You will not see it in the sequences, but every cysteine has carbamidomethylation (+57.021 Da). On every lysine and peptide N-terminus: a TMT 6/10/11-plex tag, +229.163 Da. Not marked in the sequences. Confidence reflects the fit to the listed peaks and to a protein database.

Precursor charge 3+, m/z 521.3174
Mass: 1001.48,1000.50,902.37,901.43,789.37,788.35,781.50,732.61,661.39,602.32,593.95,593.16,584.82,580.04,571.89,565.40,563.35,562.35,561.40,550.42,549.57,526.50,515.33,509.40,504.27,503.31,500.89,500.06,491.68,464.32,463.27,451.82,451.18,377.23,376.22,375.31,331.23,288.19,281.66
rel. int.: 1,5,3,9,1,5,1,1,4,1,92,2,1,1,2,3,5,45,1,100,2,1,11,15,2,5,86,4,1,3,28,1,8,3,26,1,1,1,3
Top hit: QLMADLVVSK
Confidence: 99%
PTMs: only the fixed ones; Theoretical neutral mass: 1560.9315 Da; Share of listed intensity explained: 90%; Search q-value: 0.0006; Protein's organism: Homo sapiens; Neutral mass: 1560.930 Da
Annotation:
281.66  y3^2
376.22  y1
377.23  y1+i
451.18  b6^2
463.27  y2
464.32  y2+i
500.89  b7^2
515.33  prec-H2O^3
550.42  b8^2
562.35  y3
563.35  y3+i
593.95  b9^2
602.32  b3
661.39  y4
788.35  b5
789.37  b5+i
901.43  b6
902.37  b6+i
1000.50  b7
1001.48  b7+i

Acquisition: This sample is of Homo sapiens origin. Digestion of the proteins employed trypsin. The peptide ions were fragmented by CID; the mass spectrometer was Orbitrap Fusion. Low-resolution MS/MS; allow 0.5 m/z on fragment masses.